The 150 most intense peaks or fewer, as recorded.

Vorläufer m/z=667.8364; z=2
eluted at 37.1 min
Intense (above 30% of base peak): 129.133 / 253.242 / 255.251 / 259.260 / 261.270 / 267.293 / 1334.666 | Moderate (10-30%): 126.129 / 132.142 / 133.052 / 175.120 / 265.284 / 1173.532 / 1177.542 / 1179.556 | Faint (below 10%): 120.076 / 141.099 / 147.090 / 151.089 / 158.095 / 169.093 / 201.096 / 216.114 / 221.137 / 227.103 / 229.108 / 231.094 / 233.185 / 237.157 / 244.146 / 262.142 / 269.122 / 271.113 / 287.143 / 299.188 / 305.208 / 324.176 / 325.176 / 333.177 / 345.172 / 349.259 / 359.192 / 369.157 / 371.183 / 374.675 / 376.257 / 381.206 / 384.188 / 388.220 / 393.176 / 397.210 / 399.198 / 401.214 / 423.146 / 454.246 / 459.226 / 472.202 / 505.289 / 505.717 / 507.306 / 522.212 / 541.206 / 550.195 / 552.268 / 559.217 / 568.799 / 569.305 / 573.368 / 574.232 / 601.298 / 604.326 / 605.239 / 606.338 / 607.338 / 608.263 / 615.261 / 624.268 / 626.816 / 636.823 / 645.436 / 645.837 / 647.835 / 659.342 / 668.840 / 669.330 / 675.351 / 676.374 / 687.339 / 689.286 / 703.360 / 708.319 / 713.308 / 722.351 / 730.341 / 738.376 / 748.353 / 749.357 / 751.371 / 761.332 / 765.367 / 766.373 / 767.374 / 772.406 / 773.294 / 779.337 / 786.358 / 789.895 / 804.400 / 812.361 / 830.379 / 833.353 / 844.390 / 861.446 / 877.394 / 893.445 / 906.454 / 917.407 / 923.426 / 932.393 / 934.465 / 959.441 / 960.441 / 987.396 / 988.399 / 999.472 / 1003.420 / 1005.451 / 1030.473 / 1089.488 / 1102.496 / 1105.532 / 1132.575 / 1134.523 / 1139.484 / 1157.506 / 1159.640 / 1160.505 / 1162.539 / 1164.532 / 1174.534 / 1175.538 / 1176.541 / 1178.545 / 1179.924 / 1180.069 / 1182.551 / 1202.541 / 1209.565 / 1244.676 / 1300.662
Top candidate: (+304.21)-AETC(+57.02)PAPER
Posterior probability: 0.80
Fragment assignments:
175.120,y1 +R
401.214,y3 +PE
569.305,y5 +PA
830.379,y7 +TC(+57.02)
959.441,y8 +E
376.257,b1 +(+304.21)-A
505.289,b2 +E
606.338,b3 +T
766.373,b4 +C(+57.02)
934.465,b6 +PA
158.095,y1-NH3
384.188,y3-NH3
454.246,y4-H2O
552.268,y5-NH3
812.361,y7-H2O
748.353,b4-H2O
738.376,a4
1334.666,parent
126.129,tag reporter
129.133,tag reporter
132.142,tag reporter
607.338,b3 isotope
767.374,b4 isotope
960.441,y8 isotope

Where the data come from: Sample organism: Cricetulus griseus. Recorded for this sample: run type: fraction series; strain: CHO-K1 GS; material: cells; extract: tryptic peptides, high pH reversed-phase fraction; fraction: fraction 1. The peptides result from digestion with trypsin. MS used: timsTOF Pro.